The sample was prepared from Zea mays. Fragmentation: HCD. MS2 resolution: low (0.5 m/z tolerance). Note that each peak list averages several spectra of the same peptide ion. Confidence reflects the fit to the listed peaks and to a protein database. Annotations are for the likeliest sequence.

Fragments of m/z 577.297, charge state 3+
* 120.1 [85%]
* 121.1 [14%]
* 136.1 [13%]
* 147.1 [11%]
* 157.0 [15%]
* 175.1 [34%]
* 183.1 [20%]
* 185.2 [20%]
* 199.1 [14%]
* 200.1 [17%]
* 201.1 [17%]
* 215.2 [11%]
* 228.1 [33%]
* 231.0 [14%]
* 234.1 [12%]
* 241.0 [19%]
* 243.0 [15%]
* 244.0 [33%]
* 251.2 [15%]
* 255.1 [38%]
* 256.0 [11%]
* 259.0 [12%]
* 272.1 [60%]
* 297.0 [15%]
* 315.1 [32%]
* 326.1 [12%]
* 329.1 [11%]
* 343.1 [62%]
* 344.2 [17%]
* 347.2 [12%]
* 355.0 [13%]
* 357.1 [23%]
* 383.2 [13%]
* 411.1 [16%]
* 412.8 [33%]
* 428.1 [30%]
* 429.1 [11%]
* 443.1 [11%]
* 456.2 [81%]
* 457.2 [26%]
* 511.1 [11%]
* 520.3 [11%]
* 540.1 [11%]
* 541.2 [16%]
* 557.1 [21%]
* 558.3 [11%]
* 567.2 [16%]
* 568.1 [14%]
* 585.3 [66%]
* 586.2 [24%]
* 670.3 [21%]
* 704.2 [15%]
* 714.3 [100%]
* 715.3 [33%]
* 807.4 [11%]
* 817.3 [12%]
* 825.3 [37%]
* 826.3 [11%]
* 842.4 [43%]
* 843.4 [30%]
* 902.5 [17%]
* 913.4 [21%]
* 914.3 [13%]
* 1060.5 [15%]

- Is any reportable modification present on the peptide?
  Nope.

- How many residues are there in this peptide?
  Its length is 15 residues.

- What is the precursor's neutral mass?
  It is 1728.869 Da, since (m/z − 1.00728) × 3 gives that value.

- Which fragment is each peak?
  m/z 714.3: y6
m/z 120.1: F immonium
m/z 456.2: y4
m/z 585.3: y5
m/z 343.1: y3
m/z 272.1: y2
m/z 842.4: y7
m/z 175.1: y1
m/z 228.1: b2
m/z 715.3: y6 M+1
m/z 428.1: b4
m/z 843.4: y7 M+1
m/z 586.2: y5 M+1
m/z 357.1: b3
m/z 913.4: y8
m/z 670.3: b6
m/z 200.1: a2
m/z 541.2: b5
m/z 411.1: b4-NH3
m/z 1060.5: y9
m/z 157.0: y1-H2O
m/z 914.3: y8 M+1
m/z 817.3: b7
m/z 326.1: y3-NH3
m/z 429.1: b4 M+1
m/z 329.1: a3

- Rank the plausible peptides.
  - INEALEFAQEELAPR (99%)